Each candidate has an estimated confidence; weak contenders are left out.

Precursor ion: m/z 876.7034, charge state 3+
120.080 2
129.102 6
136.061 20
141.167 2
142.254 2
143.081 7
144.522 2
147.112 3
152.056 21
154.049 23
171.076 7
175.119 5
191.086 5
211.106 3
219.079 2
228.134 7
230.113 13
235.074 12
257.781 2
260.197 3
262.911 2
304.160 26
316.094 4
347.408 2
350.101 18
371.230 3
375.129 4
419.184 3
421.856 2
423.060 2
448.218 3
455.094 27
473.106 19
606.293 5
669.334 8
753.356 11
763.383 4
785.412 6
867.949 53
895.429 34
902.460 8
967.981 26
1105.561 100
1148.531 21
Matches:
#1 SM(+15.99)DMDMS(+79.97)PLRPQNYLFGC(+57.02)ELK (confidence 90%)
Precursor mass error: -1.7 ppm; Cleavages seen: 7 of 20; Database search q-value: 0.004; Protein match: Nucleophosmin (NPM1, P06748); Protein positions: 4-24; Residues whose order the peaks leave open: S1-M2, M4-S7, P8-L15, G17-E19
Peak assignments: imm(F) 120.080, y1-H2O 129.102, y1 147.112, b2-CH4SO 171.076, b2 235.074, y2 260.197, b3 350.101, y3-H2O 371.230, y5 606.293, y6 753.356, y14(2+) 867.949, y15-H3PO4(2+) 902.460, y16-H3PO4(2+) 967.981, y19-H3PO4(2+) 1148.531

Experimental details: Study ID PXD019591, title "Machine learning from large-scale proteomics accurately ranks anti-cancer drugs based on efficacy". Species sampled: Homo sapiens. The sample: material: cancer cell line. Digestion protease: trypsin. Note that the instrument was Q Exactive Plus.